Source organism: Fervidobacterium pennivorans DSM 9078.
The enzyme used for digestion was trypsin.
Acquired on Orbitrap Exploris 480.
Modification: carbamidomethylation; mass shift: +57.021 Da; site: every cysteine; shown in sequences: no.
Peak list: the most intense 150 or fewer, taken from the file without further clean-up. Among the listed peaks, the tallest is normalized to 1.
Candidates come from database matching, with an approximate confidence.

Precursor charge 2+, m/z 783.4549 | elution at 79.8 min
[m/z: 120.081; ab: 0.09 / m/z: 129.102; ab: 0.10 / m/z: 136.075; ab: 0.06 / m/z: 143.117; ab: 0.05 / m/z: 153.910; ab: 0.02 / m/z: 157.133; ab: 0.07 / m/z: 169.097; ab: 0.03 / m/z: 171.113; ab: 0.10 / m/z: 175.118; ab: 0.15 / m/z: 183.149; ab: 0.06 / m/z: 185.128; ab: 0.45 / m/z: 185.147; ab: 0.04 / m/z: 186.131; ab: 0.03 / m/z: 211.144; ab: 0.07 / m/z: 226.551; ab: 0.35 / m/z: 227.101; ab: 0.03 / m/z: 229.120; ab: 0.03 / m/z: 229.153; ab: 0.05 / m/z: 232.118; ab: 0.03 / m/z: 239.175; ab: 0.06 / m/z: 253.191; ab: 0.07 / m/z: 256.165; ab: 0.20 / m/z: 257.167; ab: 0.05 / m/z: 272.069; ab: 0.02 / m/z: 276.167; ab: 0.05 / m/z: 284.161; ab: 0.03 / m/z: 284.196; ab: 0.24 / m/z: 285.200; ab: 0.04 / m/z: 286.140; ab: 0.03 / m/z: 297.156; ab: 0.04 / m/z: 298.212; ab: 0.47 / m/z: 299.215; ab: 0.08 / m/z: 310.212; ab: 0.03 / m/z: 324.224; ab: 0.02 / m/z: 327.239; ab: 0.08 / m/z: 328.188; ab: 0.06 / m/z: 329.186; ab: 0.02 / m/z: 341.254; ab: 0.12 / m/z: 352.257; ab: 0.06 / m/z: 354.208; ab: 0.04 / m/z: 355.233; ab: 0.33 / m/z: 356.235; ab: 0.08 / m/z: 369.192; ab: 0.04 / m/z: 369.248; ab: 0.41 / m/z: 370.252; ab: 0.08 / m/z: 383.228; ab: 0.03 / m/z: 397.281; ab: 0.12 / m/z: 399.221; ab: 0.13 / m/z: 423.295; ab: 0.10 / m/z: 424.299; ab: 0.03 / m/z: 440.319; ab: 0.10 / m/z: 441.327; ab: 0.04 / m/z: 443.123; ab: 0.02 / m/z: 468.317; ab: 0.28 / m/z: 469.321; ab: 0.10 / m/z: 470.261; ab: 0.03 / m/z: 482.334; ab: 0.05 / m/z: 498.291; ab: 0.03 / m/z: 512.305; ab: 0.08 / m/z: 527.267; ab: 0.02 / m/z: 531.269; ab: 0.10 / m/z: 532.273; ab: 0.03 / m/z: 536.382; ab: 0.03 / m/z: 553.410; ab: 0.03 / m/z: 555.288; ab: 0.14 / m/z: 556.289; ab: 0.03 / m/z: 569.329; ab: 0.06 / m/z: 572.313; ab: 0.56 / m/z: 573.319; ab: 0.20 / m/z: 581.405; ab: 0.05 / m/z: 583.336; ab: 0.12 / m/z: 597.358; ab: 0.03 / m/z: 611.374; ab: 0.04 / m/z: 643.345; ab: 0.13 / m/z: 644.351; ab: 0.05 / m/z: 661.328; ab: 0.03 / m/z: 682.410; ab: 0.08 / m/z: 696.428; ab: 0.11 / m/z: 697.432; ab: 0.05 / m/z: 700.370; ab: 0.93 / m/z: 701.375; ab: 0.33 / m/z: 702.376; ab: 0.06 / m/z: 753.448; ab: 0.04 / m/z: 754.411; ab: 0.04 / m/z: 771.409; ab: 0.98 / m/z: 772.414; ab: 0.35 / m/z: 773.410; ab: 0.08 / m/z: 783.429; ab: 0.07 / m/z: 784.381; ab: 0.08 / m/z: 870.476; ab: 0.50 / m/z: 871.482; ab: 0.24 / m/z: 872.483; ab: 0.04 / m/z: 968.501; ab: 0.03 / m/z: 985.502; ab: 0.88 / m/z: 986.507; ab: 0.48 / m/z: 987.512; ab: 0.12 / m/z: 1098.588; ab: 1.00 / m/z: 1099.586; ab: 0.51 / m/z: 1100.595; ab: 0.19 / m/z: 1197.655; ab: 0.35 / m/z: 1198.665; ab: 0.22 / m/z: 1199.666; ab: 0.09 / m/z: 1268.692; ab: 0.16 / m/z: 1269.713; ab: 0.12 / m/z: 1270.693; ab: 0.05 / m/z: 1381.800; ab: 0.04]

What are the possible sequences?
LALAVLDVAGAPAQTR
Certainty: almost certain, 99%
Other candidates: none in contention

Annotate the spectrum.
1098.588 y11, 771.409 y8, 700.370 y7, 985.502 y10, 572.313 y5, 1099.586 y11 isotope, 870.476 y9, 986.507 y10 isotope, 298.212 b3, 185.128 b2, 369.248 b4, 772.414 y8 isotope, 1197.655 y12, 355.233 internal ALAV, 701.375 y7 isotope, 468.317 b5, 871.482 y9 isotope, 284.196 internal LAV, 1198.665 y12 isotope, 256.165 internal ALA, 573.319 y5 isotope, 1100.595 y11 2nd isotope, 1268.692 y13, 175.118 y1, 555.288 y5-NH3, 643.345 y6, 399.221 internal AVLD, 987.512 y10 2nd isotope, 397.281 internal LAVL, 341.254 a4, 696.428 b7, 440.319 a5, 469.321 b5 isotope, 171.113 internal AV, 1199.666 y12 2nd isotope, 773.410 y8 2nd isotope, 299.215 b3 isotope, 356.235 internal ALAV isotope, 370.252 b4 isotope, 157.133 a2, 328.188 internal VLD, 702.376 y7 2nd isotope, 644.351 y6 isotope, 276.167 y2, 257.167 internal ALA isotope, 581.405 b6, 143.117 internal AV-CO, 697.432 b7 isotope, 441.327 a5 isotope, 285.200 internal LAV isotope, 297.156 internal PAQ, 872.483 y9 2nd isotope, 169.097 internal AP, 229.120 internal LD, 186.131 b2 isotope, 286.140 internal DVA, 556.289 y5-NH3 isotope, 553.410 a6